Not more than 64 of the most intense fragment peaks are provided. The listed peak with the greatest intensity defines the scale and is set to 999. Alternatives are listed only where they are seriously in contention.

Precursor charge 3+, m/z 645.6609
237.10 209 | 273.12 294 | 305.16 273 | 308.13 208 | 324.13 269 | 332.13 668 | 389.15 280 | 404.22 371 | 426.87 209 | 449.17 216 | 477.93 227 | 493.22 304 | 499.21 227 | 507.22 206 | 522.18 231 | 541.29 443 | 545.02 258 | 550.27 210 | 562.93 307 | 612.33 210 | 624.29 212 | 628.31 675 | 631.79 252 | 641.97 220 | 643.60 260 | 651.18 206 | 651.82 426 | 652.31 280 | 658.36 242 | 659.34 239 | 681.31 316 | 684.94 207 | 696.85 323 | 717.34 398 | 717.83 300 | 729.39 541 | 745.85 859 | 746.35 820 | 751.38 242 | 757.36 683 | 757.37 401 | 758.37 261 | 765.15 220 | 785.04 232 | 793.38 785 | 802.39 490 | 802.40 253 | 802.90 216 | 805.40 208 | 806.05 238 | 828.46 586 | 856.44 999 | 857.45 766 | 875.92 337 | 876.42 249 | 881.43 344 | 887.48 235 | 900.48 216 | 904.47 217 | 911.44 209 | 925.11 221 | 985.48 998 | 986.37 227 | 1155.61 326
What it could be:
* LAM(+15.99)IGMFGLEVQ(+0.98)SHVTGK	98%
Calculated monoisotopic mass: 1933.9642 Da | Precursor error: -1.7 ppm | Share of listed intensity explained: 39% | Bonds covered: 15 of 17 | Order taken from the database: T16-K18
Annotation:
| m/z | ion |
|---|---|
| 305.16 | y3 |
| 404.22 | y4 |
| 541.29 | y5 |
| 628.31 | y6 |
| 757.36 | y7 |
| 856.44 | y8 |
| 985.48 | y9 |
| 493.22 | y9++ |
| 550.27 | y10++ |
| 1155.61 | y11 |
| 651.82 | y12++ |
| 717.34 | y13++ |
| 745.85 | y14++ |
| 802.39 | y15++ |
| 875.92 | y16++ |
| 911.44 | y17++ |
| 332.13 | b3 |
| 986.37 | y9 iso1 |

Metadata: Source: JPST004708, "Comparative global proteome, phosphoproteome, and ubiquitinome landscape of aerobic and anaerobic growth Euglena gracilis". Sample origin: Euglena gracilis. Conditions of this sample: strain: NIES-48; material: cells; treatment: anaerobic (sealed, dark, no shaking, 2 days); medium: nitrogen-free modified Cramer-Myers medium pH 3.5; extract: K-epsilon-GG ubiquitin remnant peptide enrichment; method: timsTOF HT, 60 min gradient, DDA. Proteins were proteolysed with trypsin. Low-resolution MS/MS; allow 0.5 m/z on fragment masses.